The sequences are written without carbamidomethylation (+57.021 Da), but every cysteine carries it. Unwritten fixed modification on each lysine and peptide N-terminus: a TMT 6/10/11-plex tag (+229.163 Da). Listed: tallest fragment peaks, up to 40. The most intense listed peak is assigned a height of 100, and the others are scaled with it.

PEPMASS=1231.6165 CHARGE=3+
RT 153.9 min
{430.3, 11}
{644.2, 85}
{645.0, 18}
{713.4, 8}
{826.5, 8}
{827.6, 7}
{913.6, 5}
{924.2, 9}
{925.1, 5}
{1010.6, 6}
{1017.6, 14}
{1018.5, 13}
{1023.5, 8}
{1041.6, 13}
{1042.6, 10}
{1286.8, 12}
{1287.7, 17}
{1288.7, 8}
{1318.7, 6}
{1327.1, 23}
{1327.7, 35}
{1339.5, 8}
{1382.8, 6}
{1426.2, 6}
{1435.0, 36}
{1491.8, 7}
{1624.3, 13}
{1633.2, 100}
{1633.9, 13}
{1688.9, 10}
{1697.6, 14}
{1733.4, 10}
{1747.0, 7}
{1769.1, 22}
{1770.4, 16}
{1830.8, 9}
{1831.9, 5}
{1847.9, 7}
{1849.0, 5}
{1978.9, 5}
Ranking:
- AEPWLSQPASGSAYATPGAYGDIRPSAASWVGSR: 0.60
- none of these: 0.40
What each peak is:
430.3 → b2
644.2 → y12²⁺ or y19-H2O³⁺
713.4 → b4
826.5 → b5
913.6 → b6
924.2 → y18²⁺
1017.6 → y10
1023.5 → b7-H2O
1041.6 → b7
1042.6 → b7 M+1
1286.8 → y12
1327.1 → y27²⁺

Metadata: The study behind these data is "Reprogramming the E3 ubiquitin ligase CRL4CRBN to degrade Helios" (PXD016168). Species sampled: Homo sapiens. The peptides come from proteins digested with trypsin. Fragmentation was carried out by CID, with Orbitrap Fusion Lumos as the instrument. The fragment scans are low resolution (about ±0.5 m/z).